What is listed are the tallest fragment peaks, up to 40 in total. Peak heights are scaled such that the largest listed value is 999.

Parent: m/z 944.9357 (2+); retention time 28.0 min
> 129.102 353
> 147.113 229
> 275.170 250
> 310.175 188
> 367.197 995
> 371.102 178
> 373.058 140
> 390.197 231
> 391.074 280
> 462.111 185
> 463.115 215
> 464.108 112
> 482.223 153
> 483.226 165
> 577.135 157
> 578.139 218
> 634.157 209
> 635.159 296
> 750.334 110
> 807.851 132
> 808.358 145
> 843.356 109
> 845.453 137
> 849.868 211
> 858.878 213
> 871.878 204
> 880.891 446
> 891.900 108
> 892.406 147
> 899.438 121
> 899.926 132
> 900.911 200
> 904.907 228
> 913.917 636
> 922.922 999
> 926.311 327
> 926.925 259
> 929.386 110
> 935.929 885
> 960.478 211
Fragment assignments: nothing assigned
Likeliest peptide: unknown
Measured neutral mass: 1887.857 Da

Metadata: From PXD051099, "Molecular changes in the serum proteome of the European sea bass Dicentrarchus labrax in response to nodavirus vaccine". The sample was obtained from Dicentrarchus labrax. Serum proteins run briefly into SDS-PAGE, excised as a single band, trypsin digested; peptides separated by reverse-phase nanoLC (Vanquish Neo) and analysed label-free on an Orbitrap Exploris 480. Proteolytic enzyme: trypsin. Which instrument? Orbitrap Exploris 480.